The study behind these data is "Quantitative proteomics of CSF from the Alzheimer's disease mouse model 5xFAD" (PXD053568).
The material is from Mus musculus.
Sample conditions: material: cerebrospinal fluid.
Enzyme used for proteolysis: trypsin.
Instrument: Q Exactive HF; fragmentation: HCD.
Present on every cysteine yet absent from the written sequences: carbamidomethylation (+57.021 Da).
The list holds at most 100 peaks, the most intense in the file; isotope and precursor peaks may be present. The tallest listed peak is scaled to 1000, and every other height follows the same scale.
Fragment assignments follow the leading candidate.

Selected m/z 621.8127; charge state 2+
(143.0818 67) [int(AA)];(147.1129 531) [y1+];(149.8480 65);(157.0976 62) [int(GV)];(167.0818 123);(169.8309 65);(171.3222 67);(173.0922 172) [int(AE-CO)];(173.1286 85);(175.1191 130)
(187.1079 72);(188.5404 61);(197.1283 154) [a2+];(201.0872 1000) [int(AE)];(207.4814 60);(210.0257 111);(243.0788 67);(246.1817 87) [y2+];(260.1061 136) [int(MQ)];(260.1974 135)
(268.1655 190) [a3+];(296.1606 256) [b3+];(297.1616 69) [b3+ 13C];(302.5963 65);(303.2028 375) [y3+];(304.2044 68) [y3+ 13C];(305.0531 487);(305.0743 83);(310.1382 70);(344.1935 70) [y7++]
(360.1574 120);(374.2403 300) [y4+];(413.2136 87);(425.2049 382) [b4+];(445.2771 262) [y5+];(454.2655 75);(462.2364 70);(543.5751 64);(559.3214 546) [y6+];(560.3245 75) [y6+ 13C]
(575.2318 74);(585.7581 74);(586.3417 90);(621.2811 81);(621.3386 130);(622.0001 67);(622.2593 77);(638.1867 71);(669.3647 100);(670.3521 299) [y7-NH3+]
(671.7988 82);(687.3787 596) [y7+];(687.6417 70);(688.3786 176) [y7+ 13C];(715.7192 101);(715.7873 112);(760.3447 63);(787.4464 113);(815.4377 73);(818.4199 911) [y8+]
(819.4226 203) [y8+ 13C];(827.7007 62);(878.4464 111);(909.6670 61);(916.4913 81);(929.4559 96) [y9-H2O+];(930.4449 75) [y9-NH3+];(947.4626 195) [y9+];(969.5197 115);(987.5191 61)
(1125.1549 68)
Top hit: [Gln->pyro-Glu]-QLAEMQNAAGVK, very strong, 99%
Modified residues: cyclisation to pyroglutamate on the N-terminus
Elemental formula: C52H87N15O18S
Calculated monoisotopic mass: 1241.6074 Da
Precursor error: +2.8 ppm
Intensity explained: 64%
Backbone bonds with an ion: 9 of 11
Measured neutral mass: 1241.611 Da
Residues the ladder does not order: Q1-A3